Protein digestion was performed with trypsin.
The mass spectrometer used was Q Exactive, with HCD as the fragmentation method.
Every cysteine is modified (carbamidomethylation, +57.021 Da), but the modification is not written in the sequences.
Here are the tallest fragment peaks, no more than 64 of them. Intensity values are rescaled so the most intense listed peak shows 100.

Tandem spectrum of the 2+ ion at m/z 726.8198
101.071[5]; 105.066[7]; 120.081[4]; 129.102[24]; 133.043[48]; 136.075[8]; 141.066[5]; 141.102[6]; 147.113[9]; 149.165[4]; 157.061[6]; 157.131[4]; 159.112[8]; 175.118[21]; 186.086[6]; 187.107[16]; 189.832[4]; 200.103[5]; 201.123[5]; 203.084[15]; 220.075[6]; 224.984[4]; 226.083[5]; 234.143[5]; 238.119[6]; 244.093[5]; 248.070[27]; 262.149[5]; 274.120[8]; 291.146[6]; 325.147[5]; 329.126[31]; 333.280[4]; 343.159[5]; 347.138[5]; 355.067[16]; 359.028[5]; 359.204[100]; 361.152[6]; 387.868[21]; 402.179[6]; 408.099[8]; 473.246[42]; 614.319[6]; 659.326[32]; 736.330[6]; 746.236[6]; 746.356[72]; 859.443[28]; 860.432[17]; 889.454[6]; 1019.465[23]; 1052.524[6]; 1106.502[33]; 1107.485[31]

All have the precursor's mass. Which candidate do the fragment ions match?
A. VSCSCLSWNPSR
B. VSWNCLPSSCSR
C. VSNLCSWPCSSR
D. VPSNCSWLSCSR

Answer: A

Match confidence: very high, 99%
Fragment annotation: 175.118 y1+, 262.149 y2+, 359.204 y3+, 473.246 y4+, 659.326 y5+, 746.356 y6+, 859.443 y7+, 1019.465 y8+, 1106.502 y9+, 187.107 b2+, 347.138 b3+, 329.126 b3-H2O+, 159.112 a2+, 201.123 internal LS, 220.075 internal SC-CO, 248.070 internal SC, 274.120 internal CL, 361.152 internal SCL, 408.099 internal CSC, 133.043 imm(C(cam))